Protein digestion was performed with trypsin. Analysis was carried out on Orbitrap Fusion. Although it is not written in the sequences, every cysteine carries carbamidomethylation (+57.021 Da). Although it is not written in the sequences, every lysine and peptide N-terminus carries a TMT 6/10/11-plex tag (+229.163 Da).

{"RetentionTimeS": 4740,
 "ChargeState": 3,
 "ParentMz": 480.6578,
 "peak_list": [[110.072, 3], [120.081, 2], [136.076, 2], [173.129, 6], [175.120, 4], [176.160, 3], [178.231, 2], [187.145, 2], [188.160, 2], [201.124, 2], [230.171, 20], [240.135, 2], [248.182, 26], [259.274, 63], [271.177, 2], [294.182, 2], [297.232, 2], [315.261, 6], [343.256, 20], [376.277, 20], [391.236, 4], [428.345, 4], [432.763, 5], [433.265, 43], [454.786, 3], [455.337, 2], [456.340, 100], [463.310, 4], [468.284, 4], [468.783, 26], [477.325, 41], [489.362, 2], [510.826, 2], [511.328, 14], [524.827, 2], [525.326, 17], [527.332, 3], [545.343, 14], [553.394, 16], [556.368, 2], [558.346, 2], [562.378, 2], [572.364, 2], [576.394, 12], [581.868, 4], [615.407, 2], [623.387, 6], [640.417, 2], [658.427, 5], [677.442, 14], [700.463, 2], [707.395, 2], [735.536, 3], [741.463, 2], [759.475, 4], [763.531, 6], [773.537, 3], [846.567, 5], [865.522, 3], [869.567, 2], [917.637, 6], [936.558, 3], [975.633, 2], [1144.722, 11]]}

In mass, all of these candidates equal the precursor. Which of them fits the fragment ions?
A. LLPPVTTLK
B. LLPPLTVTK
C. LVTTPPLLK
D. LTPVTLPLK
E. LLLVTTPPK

The answer is B. Count of matched b and y ions: 5 for A, 8 for B, 4 for C, 5 for D and 3 for E.

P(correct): 99%
Annotated peaks: y1 = 376.277; y2 = 477.325; y3 = 576.394; y4 = 677.442; b1 = 343.256; b2 = 456.340; b3 = 553.394; b5 = 763.531; y6-H2O = 869.567; b6-H2O = 846.567; a1 = 315.261; a2 = 428.345; a5 = 735.536; int(TV-CO) = 173.129; int(TV) = 201.124; whole tag = 230.171